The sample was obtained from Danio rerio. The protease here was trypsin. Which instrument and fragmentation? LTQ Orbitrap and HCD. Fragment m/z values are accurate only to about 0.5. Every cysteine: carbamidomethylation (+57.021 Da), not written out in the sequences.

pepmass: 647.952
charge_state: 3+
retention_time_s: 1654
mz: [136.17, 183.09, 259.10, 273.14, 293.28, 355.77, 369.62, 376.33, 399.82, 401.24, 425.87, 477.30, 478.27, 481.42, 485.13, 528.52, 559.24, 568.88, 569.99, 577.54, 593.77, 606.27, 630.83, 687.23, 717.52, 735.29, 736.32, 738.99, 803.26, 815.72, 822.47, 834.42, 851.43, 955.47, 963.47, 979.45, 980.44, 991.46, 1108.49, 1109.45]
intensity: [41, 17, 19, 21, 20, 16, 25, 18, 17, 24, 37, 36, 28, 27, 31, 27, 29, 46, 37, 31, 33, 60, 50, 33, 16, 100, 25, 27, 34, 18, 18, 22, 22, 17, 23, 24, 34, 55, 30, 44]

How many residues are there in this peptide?
Residue count: 16.

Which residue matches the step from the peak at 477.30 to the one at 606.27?
The residue mass of glutamate (E) is 129.04, which matches the gap of 128.97.

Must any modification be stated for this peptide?
No, nothing to report.

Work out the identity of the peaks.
{"136.17": "imm. Y", "376.33": "y3+", "425.87": "b7++", "477.30": "y4+", "481.42": "b8-H2O++", "559.24": "b5+", "606.27": "y5+", "687.23": "b6+", "735.29": "y6+", "736.32": "y6+ isotope", "822.47": "a7+", "834.42": "y7+", "963.47": "y8+", "979.45": "b8+", "1108.49": "b9+"}

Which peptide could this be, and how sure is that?
ADRESQYEEVEETSNR
Estimated confidence: confident, 99%

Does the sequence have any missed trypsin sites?
No cut occurred after R3, so the count is 1.

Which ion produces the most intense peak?
At m/z 735.29 the ion is y6+, which denotes the last 6 residues (EETSNR), charge 1+.

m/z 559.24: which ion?
The annotation at m/z 559.24 is b5+, which stands for the first 5 residues (ADRES), charge 1+.